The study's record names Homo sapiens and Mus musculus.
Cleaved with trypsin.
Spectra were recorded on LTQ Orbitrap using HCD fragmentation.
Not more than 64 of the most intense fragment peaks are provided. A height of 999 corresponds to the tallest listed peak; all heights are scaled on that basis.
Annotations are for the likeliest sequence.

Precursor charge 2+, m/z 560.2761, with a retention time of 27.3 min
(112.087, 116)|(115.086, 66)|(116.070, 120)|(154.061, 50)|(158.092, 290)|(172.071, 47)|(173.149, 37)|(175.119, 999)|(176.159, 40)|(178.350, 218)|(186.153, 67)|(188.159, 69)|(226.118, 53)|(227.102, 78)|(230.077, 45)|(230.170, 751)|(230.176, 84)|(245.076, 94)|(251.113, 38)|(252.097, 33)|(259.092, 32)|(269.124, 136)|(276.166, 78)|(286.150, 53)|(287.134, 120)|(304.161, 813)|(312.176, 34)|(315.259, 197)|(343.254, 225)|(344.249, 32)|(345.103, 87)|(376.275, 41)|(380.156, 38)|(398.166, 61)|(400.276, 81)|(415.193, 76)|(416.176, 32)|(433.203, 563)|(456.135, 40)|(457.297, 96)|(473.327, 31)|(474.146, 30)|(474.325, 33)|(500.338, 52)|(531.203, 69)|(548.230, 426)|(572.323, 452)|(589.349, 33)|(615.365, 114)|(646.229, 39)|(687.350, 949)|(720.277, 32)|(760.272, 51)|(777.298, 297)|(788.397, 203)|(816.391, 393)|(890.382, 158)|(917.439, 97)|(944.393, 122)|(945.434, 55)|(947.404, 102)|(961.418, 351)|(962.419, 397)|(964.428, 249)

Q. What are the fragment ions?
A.
- y(1) +R, 175.119
- y(2) +E, 304.161
- y(3) +E, 433.203
- y(4) +D, 548.230
- y(6) +GD, 720.277
- y(7) +G, 777.298
- b(1) +[TMT6plex]-L, 343.254
- b(2) +G, 400.276
- b(3) +G, 457.297
- b(4) +D, 572.323
- b(5) +D, 687.350
- b(6) +E, 816.391
- b(7) +E, 945.434
- y(1)-NH3, 158.092
- y(2)-H2O, 286.150
- y(2)-NH3, 287.134
- y(3)-H2O, 415.193
- y(3)-NH3, 416.176
- y(4)-NH3, 531.203
- y(5)-NH3, 646.229
- y(7)-NH3, 760.272
- a(1), 315.259
- a(6), 788.397
- a(7), 917.439
- internal GGD, 230.077
- internal DE, 245.076
- internal EE, 259.092
- internal GGDD, 345.103
- imm R-NH3, 112.087
- whole tag, 230.170

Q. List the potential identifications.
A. [TMT6plex]-LGGDDEER
Reliability: 99%

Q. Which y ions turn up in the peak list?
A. y1, y2, y3, y4, y6 and y7.

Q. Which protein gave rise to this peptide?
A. Eukaryotic translation initiation factor 3 subunit A (Eif3a, P23116, Mus musculus), residues 939 to 946.